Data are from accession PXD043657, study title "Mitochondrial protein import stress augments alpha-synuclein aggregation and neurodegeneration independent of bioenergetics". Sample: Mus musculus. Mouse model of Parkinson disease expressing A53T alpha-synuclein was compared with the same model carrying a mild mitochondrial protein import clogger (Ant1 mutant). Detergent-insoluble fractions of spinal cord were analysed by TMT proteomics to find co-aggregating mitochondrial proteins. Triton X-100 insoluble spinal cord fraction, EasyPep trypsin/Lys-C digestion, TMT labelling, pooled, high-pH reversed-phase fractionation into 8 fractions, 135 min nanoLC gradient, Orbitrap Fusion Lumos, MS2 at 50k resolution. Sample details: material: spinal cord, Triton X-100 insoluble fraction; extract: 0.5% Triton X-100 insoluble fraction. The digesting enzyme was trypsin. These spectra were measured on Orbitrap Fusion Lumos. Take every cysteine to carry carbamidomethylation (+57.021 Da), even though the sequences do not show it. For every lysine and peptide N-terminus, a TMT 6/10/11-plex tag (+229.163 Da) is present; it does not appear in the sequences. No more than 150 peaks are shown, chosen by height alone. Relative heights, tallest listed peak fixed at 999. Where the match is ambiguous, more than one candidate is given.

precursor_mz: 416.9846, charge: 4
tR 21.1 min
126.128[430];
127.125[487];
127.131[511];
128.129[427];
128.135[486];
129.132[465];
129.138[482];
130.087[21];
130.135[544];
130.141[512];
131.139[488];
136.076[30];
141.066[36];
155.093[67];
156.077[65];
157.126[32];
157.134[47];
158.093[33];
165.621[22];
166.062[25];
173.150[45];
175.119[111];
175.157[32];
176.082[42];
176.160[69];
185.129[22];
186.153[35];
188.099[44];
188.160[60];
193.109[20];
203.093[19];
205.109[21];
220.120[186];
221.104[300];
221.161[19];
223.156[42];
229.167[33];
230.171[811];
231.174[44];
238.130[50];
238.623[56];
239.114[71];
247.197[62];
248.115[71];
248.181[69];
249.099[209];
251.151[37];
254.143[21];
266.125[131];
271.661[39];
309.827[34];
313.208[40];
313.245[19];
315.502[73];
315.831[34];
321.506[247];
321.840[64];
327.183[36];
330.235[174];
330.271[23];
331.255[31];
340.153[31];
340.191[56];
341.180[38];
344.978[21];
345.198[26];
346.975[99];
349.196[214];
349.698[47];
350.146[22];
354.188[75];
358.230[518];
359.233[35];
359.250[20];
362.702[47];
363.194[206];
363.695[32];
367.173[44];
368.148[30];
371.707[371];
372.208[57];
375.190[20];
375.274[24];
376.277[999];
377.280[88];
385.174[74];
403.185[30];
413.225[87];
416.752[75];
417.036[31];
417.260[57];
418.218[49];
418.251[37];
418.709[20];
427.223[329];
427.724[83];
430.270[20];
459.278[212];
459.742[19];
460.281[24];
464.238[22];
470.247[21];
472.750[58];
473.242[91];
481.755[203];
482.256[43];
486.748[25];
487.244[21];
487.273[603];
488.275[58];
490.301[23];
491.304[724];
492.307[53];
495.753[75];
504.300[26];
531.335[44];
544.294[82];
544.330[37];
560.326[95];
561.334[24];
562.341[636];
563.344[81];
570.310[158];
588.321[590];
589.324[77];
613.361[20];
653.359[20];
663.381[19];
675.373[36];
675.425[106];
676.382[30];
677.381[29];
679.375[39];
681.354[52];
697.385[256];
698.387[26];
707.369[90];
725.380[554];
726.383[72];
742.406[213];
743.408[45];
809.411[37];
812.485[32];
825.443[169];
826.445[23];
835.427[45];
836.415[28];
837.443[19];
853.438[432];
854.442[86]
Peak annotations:
* 376.277 = y1
* 230.171 = intact tag
* 491.304 = y2
* 562.341 = y3
* 487.273 = b2
* 588.321 = b3
* 725.380 = b4
* 130.135 = reporter
* 358.230 = b1
* 130.141 = reporter
* 127.131 = reporter
* 131.139 = reporter
* 127.125 = reporter
* 128.135 = reporter
* 129.138 = reporter
* 129.132 = reporter
* 853.438 = b5
* 126.128 = reporter
* 128.129 = reporter
* 427.223 = b5(2+)
* 221.104 = internal TH-18
* 697.385 = a4
* 459.278 = a2
* 363.194 = b4(2+)
* 330.235 = a1
* 825.443 = a5
* 570.310 = b3-18
* 266.125 = internal HQ
* 675.425 = y4
* 560.326 = a3
* 707.369 = b4-18
* 377.280 = y1 M+1
* 854.442 = b5 M+1
* 427.724 = b5(2+) M+1
* 563.344 = y3 M+1
* 589.324 = b3 M+1
* 354.188 = b4-18(2+)
* 495.753 = b6(2+)
* 726.383 = b4 M+1
* 239.114 = internal TH
* 488.275 = b2 M+1
* 492.307 = y2 M+1
* 238.130 = internal HQ-28
* 157.134 = internal LA-28
* 835.427 = b5-18
* 231.174 = intact tag M+1
* 367.173 = internal THQ
* 223.156 = internal HL-28
* 251.151 = internal HL
* 544.330 = y3-18
* 359.233 = b1 M+1
* 812.485 = y5
* 363.695 = b4(2+) M+1
* 403.185 = internal HQH
* 836.415 = b5-17
* 698.387 = a4 M+1
* 486.748 = b6-18(2+)
* 561.334 = a3 M+1
* 460.281 = a2 M+1
* 826.445 = a5 M+1
* 185.129 = internal LA
* 470.247 = b2-17
* 359.250 = y1-17
* 418.709 = b5-17(2+)
Leading candidate: QETHQHLADK, secure
Modifications: only the fixed ones
Calculated monoisotopic mass: 1663.9048 Da
Source protein: Small ribosomal subunit protein uS5m (Mrps5, Q99N87)
Organism: Mus musculus
Observed mass: 1663.909 Da